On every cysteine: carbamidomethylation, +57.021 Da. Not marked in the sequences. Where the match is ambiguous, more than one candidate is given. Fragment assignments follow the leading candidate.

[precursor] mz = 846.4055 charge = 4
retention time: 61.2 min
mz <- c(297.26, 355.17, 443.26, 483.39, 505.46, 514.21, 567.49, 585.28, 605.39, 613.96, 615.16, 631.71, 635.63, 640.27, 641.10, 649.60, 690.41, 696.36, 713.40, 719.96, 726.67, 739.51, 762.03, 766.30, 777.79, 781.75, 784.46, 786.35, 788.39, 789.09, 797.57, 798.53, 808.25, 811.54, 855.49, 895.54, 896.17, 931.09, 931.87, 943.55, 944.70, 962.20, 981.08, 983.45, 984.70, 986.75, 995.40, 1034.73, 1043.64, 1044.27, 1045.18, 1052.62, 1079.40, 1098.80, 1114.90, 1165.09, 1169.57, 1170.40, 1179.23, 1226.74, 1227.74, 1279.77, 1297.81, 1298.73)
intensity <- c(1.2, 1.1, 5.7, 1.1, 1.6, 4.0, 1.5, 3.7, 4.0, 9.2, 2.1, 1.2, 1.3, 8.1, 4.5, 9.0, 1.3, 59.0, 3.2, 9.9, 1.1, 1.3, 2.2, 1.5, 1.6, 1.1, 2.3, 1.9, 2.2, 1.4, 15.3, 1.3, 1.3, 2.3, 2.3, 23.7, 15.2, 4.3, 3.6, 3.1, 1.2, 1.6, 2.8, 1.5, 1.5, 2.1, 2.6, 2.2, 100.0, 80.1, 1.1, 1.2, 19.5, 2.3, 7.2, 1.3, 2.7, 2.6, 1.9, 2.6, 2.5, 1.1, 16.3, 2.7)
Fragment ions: 811.54 = y16(2+), 895.54 = y18(2+) +PA, 931.09 = y19(2+) +A, 995.40 = y20(2+) +Q, 1043.64 = y21(2+) +P, 696.36 = y21(3+), 1079.40 = y22(2+) +A, 1114.90 = y23(2+) +A, 981.08 = y30(3+), 443.26 = b5, 1226.74 = b13, 613.96 = b13(2+), 1297.81 = b14 +A, 649.60 = b14(2+), 762.03 = b16(2+) +PQ, 797.57 = b9 or b17(2+), 1227.74 = b13 isotope, 1298.73 = b14 isotope
Assignment: KGEGAPDAATEQAAPQAPAPSEEKAGSAETESATK
Reliability: 90%
Mods: none; Mass error: +3.6 ppm; Backbone bonds with an ion: 8 of 34; Measured neutral mass: 3381.593 Da; Residues whose order the peaks leave open: K1-A5, P6-Q12, P18-A19, P20-K35

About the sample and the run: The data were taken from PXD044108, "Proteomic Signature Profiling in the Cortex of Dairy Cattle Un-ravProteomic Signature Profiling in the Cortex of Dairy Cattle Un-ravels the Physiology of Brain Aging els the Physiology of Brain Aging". Species: Bos taurus. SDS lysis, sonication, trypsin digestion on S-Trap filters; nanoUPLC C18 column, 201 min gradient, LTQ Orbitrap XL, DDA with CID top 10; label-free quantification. Sample details: material: brain cortex; health: healthy; treatment: adult (7-12 years). Enzyme: trypsin. These are CID spectra. Fragment masses are of low resolution, good to about 0.5 m/z.